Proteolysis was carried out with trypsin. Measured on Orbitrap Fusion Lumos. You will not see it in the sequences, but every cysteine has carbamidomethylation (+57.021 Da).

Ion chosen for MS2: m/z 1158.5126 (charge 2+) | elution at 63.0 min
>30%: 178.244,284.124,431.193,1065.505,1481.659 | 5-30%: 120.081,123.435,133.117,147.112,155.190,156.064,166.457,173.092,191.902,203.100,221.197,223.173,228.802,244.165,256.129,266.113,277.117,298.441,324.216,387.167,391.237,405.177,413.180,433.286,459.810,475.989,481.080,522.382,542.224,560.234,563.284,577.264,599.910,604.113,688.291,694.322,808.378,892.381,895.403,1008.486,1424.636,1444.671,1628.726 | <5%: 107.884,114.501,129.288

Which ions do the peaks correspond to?
imm. F 120.081; y1 147.112; b1 156.064; a2 256.129; b2-H2O 266.113; internal-FE 277.117; b2 284.124; internal-QFE-H2O 387.167; y3 391.237; internal-QFE 405.177; b3-H2O 413.180; b3 431.193; b4-H2O 542.224; b4 560.234; y5 563.284; b5 688.291; y6 694.322; b7 892.381; y8 895.403; y9 1008.486; y10 1065.505; y13 1424.636; y14 1481.659; y15 1628.726

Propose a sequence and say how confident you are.
[Delta:H(2)C(2)]-EQFEQFGPMMGLSNMGDMIK [85%]

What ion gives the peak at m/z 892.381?
m/z 892.381 = b7; the first 7 residues (EQFEQFG), charge 1+.

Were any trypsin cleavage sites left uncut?
No missed cleavages.